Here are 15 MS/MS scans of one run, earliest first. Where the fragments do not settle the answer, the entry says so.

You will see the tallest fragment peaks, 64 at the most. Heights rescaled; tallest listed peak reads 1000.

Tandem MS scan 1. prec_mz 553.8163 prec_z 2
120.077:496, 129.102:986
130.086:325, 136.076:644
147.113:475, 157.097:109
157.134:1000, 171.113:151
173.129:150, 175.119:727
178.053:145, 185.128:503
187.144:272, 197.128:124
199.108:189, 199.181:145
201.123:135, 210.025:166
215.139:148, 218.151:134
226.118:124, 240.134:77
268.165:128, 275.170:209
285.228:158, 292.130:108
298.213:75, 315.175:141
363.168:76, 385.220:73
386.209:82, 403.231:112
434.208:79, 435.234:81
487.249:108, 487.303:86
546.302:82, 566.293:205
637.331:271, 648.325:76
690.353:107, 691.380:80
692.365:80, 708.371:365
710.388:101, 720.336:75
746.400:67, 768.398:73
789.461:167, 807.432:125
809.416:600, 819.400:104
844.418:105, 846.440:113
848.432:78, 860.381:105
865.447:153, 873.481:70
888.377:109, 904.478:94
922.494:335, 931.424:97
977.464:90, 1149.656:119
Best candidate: AILTAAYQAGK, 0.98
Modified residues: none; Calculated mass: 1105.6132 Da; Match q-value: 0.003; Protein: YtxH-like protein (MELA_02809, A0A564ZMT9); Position in protein: 80-90
Labelled peaks:
129.102,y1-H2O
130.086,y1-NH3
136.076,imm Y
147.113,y1
157.134,a2
185.128,b2
187.144,internal LT-CO
197.128,internal LT-H2O
215.139,internal LT
275.170,y3
292.130,internal YQ
298.213,b3
363.168,internal AYQ
385.220,y4-H2O
403.231,y4
566.293,y5
637.331,y6
708.371,y7
809.416,y8
922.494,y9

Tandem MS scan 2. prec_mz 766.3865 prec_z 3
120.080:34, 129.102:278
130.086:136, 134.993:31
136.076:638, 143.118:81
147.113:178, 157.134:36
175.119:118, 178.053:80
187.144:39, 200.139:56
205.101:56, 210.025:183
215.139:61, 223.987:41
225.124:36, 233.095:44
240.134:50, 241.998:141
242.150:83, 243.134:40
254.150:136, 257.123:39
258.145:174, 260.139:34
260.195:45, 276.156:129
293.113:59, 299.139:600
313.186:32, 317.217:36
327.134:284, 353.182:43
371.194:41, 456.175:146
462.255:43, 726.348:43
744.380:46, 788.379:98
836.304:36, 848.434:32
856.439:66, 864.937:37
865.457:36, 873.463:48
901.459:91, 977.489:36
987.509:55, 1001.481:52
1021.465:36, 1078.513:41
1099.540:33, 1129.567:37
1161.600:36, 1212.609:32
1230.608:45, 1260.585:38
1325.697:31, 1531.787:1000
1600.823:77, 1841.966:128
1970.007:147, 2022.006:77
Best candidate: YYELQIEKTQGRPATQDEK, 0.99
Modified residues: none; Calculated mass: 2296.1335 Da; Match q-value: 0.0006; Protein: Nitric-oxide reductase (MELA_02434, A0A564ZL33); Position in protein: 121-139
Labelled peaks:
129.102,y1-H2O
130.086,y1-NH3
136.076,imm Y
147.113,y1
215.139,internal EL-CO
225.124,internal EL-H2O
242.150,internal LQ
243.134,internal EL
258.145,y2-H2O
276.156,y2
293.113,internal YE
299.139,a2
327.134,b2
353.182,internal ELQ-H2O
371.194,internal ELQ
456.175,b3
744.380,y13 2+
788.379,y7
856.439,y15-NH3 2+
864.937,y15 2+
977.489,y17-NH3 2+
1001.481,y9
1129.567,y10
1212.609,y11-H2O
1230.608,y11
1600.823,y14
1841.966,y16
2022.006,b17

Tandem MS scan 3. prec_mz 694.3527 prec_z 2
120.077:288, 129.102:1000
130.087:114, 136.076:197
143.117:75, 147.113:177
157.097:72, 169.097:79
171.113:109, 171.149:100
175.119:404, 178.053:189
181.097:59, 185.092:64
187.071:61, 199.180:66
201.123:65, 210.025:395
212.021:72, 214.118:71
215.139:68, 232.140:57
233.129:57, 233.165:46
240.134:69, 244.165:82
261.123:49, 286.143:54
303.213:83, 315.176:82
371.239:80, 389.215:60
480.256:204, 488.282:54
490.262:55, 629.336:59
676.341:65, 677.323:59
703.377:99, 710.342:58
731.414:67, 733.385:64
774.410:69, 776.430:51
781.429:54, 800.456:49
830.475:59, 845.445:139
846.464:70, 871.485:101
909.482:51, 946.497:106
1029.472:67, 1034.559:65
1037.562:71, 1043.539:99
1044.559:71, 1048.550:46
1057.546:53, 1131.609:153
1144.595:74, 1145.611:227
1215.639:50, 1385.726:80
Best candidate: unassigned

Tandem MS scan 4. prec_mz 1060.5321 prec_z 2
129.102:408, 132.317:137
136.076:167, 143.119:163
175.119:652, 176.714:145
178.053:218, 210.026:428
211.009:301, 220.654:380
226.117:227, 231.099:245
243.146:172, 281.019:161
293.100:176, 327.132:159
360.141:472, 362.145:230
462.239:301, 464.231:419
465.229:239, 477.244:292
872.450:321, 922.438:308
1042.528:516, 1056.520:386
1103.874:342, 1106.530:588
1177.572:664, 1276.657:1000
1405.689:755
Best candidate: TEELNKEVASNSELVQSSR, 0.90
Modified residues: none; Calculated mass: 2119.0393 Da; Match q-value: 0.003; Protein: Keratin, type I cytoskeletal 16 (KRT16, P08779); Position in protein: 312-330
Labelled peaks:
175.119,y1
231.099,b2
243.146,internal NK
360.141,b3
477.244,y4
872.450,y16-NH3 2+
1106.530,y10
1177.572,y11
1276.657,y12
1405.689,y13

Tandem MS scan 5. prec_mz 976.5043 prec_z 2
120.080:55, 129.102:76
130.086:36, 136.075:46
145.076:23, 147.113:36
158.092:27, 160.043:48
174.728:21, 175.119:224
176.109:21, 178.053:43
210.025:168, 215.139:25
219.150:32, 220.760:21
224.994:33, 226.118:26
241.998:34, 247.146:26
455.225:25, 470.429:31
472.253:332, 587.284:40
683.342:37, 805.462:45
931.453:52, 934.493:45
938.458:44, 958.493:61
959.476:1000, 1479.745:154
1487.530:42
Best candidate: unassigned

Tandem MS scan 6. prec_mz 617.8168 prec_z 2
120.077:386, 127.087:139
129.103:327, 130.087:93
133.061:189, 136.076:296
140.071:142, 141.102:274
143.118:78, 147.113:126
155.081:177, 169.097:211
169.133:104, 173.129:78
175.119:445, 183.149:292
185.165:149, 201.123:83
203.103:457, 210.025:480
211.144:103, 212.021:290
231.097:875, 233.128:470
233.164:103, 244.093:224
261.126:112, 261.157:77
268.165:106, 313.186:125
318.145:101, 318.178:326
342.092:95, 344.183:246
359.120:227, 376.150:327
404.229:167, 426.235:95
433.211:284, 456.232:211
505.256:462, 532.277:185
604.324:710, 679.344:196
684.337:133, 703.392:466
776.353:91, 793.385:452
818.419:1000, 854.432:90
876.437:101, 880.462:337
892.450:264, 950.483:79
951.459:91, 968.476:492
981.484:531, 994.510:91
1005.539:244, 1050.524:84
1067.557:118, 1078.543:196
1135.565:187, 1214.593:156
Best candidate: VGPYDVVAMQR, 0.99
Modified residues: none; Calculated mass: 1233.6176 Da; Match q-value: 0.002; Protein: Dolichyl-phosphate-mannose-protein mannosyltransferase (MELA_02079, A0A564ZK69); Position in protein: 472-482
Labelled peaks:
129.103,a2
136.076,imm Y
175.119,y1
318.145,internal GPY
376.150,internal PYD
505.256,y4
604.324,y5
703.392,y6
818.419,y7
981.484,y8
1078.543,y9
1135.565,y10

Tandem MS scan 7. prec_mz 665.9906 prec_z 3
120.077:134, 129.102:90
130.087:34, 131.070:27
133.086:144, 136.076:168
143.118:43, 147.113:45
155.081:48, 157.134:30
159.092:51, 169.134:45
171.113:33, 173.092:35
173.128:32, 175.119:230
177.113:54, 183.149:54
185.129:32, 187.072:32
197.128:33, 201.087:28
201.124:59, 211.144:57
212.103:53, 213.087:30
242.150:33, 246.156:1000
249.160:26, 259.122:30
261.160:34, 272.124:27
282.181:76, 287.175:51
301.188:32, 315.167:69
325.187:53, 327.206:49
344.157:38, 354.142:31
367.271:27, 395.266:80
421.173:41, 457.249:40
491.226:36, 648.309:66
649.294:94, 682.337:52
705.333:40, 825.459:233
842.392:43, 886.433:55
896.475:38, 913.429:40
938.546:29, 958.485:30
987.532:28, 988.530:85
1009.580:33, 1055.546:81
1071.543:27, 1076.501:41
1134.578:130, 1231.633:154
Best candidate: EAAVVEEGEWTIYDKEK, 0.90
Modified residues: none; Calculated mass: 1994.9473 Da; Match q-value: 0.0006; Protein: Nitric-oxide reductase (MELA_02434, A0A564ZL33); Position in protein: 783-799
Labelled peaks:
129.102,y1-H2O
130.087,y1-NH3
136.076,imm Y
147.113,y1
159.092,imm W
173.092,a2
201.087,b2
272.124,b3
682.337,y5
896.475,y7

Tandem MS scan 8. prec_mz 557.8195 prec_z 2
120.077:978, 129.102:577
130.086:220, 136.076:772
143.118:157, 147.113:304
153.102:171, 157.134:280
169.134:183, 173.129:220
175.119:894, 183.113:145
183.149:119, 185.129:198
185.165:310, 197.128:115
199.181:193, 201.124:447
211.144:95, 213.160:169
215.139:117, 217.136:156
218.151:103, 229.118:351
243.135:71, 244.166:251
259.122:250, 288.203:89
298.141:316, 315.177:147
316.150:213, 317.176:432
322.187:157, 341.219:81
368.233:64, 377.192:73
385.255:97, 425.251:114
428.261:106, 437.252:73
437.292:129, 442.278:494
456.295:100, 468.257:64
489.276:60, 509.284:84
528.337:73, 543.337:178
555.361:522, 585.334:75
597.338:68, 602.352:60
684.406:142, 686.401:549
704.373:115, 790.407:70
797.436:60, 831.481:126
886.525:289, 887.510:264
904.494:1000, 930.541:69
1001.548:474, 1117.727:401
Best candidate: IDSLMLGPLR, 0.99
Modified residues: none; Calculated mass: 1113.6216 Da; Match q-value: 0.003; Protein: Phosphatidylglycerol--prolipoprotein diacylglyceryl transferase (lgt, A0A564ZIL1); Position in protein: 224-233
Labelled peaks:
175.119,y1
201.124,a2
229.118,b2
288.203,y2
298.141,b3-H2O
316.150,b3
368.233,y3-NH3
385.255,y3
425.251,y4-NH3
442.278,y4
555.361,y5
686.401,y6
886.525,y8
1001.548,y9

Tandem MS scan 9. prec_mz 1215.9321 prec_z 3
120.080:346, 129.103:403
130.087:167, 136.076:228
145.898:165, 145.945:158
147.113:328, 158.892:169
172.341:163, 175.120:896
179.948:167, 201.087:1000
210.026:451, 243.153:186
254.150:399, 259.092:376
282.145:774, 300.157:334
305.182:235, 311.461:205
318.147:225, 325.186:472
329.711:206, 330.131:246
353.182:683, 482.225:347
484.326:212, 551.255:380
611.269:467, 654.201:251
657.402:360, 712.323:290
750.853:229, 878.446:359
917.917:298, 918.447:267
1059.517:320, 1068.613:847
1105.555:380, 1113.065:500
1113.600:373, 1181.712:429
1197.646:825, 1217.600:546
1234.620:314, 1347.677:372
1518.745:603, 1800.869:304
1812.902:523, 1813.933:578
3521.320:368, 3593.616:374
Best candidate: (pyro)-QAVAEEPYLSDSTRPATGPAETGHESGGGAAAILPVR, 0.60
Labelled peaks:
136.076,imm Y
175.120,y1
254.150,a3
282.145,b3
300.157,internal VAE
325.186,a4
330.131,internal AEE
353.182,b4
482.225,b5
484.326,y4
611.269,b6
1068.613,y12
1197.646,y13

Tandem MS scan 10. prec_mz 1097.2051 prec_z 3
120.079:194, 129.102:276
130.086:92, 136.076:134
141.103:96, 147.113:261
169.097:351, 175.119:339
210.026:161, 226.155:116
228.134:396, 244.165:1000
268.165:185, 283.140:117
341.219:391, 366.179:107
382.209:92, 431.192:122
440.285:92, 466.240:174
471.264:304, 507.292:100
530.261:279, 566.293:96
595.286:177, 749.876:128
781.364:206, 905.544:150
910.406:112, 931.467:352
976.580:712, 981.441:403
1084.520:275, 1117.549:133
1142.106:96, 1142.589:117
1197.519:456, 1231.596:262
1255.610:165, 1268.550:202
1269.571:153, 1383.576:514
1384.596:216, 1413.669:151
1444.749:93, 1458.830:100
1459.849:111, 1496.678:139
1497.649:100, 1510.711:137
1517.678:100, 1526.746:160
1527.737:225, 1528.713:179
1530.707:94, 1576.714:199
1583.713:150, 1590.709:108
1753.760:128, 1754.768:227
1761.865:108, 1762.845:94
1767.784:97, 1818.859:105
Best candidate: IKVEPAGPIAPGQTVTM(ox)SIDATDAEWEYQR, 0.90
Modified residues: oxidation on M17; Calculated mass: 3288.5973 Da; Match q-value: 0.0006; Protein: Methane monooxygenase (MELA_02441, A0A564ZMG2); Position in protein: 336-365
Labelled peaks:
136.076,imm Y
175.119,y1
268.165,internal GPI
283.140,internal PGQ
466.240,y3
507.292,internal PAGPIA
595.286,y4
781.364,y5
905.544,b9
910.406,y6
976.580,b10
981.441,y7
1197.519,y9
1268.550,y10
1383.576,y11
1458.830,b15
1496.678,y12
1583.713,y13
1767.784,y15-CH4SO

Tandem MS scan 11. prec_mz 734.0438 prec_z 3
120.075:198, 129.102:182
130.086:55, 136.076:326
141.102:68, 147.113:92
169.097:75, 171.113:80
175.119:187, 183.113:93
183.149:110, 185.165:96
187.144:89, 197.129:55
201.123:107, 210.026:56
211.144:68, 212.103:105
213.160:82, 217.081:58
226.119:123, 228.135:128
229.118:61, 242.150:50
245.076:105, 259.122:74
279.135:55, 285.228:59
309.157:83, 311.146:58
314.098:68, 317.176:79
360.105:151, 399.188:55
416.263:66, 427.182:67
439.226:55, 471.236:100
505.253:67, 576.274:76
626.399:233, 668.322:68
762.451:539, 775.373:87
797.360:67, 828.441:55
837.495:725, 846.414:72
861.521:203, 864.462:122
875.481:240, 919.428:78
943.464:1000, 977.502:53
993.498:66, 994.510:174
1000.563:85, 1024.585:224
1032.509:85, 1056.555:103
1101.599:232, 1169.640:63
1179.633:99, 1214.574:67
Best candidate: unassigned

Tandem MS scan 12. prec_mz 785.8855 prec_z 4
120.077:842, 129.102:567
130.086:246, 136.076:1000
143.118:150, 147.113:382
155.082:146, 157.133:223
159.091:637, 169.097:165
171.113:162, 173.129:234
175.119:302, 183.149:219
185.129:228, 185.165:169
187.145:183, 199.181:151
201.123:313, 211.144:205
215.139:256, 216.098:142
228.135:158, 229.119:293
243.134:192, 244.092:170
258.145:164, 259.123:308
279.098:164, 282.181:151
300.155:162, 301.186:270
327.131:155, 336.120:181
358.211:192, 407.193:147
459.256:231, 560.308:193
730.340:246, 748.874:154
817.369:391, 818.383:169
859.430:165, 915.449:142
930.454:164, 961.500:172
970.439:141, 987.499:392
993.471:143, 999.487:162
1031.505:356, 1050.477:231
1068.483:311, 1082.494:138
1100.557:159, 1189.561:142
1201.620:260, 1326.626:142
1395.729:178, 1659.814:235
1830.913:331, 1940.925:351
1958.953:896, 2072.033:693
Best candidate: unknown

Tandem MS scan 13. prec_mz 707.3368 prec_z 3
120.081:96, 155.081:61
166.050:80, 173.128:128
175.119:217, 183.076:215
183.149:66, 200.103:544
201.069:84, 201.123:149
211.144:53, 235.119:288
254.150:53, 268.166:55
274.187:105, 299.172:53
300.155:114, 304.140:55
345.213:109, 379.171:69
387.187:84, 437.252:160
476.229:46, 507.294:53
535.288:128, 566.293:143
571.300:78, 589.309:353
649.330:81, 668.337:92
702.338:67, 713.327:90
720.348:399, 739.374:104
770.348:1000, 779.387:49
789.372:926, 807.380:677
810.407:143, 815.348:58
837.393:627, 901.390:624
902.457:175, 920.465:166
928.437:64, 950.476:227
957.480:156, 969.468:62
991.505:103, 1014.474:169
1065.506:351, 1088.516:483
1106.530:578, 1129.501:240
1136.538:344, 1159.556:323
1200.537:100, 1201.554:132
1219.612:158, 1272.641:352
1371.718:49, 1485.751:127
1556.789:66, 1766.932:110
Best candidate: HPSGPLMSIADLMGM(ox)EYVR, 0.99
Modified residues: oxidation on M15; Calculated mass: 2118.9901 Da; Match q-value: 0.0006; Protein: Ammonia monooxygenase (MELA_02442, A0A564ZNC4); Position in protein: 168-186
Labelled peaks:
155.081,internal GP
173.128,internal SI-CO
175.119,y1
183.149,internal PL-CO
201.123,internal SI
211.144,internal PL
235.119,b2
268.166,internal GPL
274.187,y2
300.155,internal IAD
304.140,b3-H2O
379.171,b4
387.187,internal SIAD
437.252,y3
476.229,b5
566.293,y4
571.300,b6-H2O
589.309,b6
649.330,y5-CH4SO
702.338,b7-H2O
713.327,y5
720.348,b7
770.348,y6
779.387,a8
789.372,b8-H2O
807.380,b8
837.393,y7-CH4SO
901.390,y7
902.457,b9-H2O
920.465,b9
950.476,y8-CH4SO
991.505,b10
1014.474,y8
1065.506,y9-CH4SO
1088.516,b11-H2O
1106.530,b11
1129.501,y9
1136.538,y10-CH4SO
1200.537,y10
1219.612,b12

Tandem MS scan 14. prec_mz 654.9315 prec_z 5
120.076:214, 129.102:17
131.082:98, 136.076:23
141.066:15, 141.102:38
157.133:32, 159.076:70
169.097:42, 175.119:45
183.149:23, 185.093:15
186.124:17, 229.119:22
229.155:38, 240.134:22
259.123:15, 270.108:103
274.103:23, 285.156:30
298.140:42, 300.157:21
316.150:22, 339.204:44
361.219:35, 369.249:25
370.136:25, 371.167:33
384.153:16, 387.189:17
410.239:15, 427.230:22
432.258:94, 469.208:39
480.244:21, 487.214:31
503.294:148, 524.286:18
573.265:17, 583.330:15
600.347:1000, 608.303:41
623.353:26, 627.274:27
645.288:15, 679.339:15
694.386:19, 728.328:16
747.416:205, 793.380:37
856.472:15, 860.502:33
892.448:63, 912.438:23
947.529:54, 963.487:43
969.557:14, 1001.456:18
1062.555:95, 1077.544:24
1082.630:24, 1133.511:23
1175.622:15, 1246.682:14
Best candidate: SADGGVSATTTANPGDPLQANVAIDSLFPAASVR, 0.90
Modified residues: none; Calculated mass: 3269.6164 Da; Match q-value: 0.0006; Protein: IPTL-CTERM protein sorting domain-containing protein (MELA_00855, A0A564ZIL9); Position in protein: 74-107
Labelled peaks:
131.082,a2
141.066,b2-H2O
141.102,internal PA-CO
159.076,b2
169.097,internal PA
175.119,y1
229.119,internal ID
240.134,internal PAA
270.108,internal PGD
274.103,b3
285.156,internal ANV
298.140,internal IDS-H2O
300.157,internal AID
316.150,internal IDS
339.204,internal PLQ
361.219,y3
370.136,b5-H2O
384.153,internal NPGD
387.189,internal AIDS
410.239,internal PLQA
427.230,internal LQAN
432.258,y4
469.208,b6-H2O
480.244,internal PGDPL
487.214,b6
503.294,y5
524.286,internal PLQAN
600.347,y6
608.303,internal PGDPLQ
623.353,internal PLQANV
627.274,b8-H2O
645.288,b8
728.328,b9-H2O
747.416,y7
860.502,y8
947.529,y9
1001.456,b12-H2O
1062.555,y10
1133.511,b13
1246.682,y12

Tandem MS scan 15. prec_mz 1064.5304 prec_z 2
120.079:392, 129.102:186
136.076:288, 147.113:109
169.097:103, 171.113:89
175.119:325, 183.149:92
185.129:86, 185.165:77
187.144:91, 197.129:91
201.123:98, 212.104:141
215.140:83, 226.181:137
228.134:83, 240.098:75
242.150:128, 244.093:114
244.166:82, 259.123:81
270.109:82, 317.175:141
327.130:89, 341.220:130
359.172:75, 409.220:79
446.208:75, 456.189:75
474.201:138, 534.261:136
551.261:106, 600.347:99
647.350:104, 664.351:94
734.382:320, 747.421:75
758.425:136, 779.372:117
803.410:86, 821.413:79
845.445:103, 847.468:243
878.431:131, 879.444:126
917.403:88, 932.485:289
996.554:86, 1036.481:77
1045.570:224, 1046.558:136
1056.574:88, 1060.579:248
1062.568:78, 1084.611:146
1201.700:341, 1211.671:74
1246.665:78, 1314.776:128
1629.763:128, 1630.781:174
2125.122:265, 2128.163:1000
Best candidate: (pyro)-QQSFVTNEVWHTLTWLR, 0.90
Modified residues: cyclisation to pyroglutamate on the N-terminus; Calculated mass: 2127.0538 Da; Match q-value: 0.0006; Protein: Nitric-oxide reductase (MELA_02434, A0A564ZL33); Position in protein: 738-754
Labelled peaks:
120.079,imm F
175.119,y1
212.104,a2
240.098,b2
327.130,b3
456.189,b4-H2O
474.201,b4
917.403,b8
1211.671,y9

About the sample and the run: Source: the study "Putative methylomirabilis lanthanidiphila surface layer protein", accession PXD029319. Taxonomy: Candidatus Methylomirabilis lanthanidiphila. The study asks what gives Methylomirabilis lanthanidiphila its polygonal cell shape and identifies its surface layer (S-layer) protein. S-layer patches were enriched from an anaerobic methane-oxidizing bioreactor enrichment culture by SDS boiling and ultracentrifugation, then digested in solution and analysed by shotgun proteomics, including a check for glycosylation. The digest was prepared with trypsin. The instrument in this experiment was Q Exactive.